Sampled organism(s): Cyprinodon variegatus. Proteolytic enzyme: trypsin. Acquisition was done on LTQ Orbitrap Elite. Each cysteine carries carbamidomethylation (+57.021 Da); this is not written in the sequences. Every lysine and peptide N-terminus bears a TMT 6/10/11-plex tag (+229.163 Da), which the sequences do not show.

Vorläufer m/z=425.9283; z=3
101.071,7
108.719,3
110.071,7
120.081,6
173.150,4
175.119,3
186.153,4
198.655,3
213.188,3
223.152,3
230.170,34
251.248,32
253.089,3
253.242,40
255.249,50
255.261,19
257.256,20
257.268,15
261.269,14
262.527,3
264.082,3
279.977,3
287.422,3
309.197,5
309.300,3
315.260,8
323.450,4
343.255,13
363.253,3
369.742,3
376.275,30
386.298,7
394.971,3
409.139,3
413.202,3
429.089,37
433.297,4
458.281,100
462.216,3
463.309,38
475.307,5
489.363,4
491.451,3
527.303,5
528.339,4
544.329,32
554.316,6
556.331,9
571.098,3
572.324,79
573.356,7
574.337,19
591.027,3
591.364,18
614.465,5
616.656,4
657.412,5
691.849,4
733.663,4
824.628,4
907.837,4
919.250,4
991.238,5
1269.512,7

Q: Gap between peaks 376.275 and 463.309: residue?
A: Gap of 87.034 observed, consistent with residue mass 87.032 for serine (S).

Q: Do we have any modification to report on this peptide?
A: No, none to report.

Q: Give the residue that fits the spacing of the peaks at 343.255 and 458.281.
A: A gap of 115.026 fits aspartate (D), residue mass 115.027.

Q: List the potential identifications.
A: LDNIQSK, very high

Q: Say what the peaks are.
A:
* 101.071 = immonium Q
* 223.152 = y2-H2O++
* 230.170 = cleaved tag
* 315.260 = a1
* 343.255 = b1
* 376.275 = y1
* 458.281 = b2
* 463.309 = y2
* 544.329 = a3
* 554.316 = b3-H2O
* 572.324 = b3
* 573.356 = y3-H2O
* 574.337 = y3-NH3
* 591.364 = y3

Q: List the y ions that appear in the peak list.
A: y1, y2 and y3.

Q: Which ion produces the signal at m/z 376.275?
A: mz=376.275; ion=y1; description=the last residue (K), charge 1+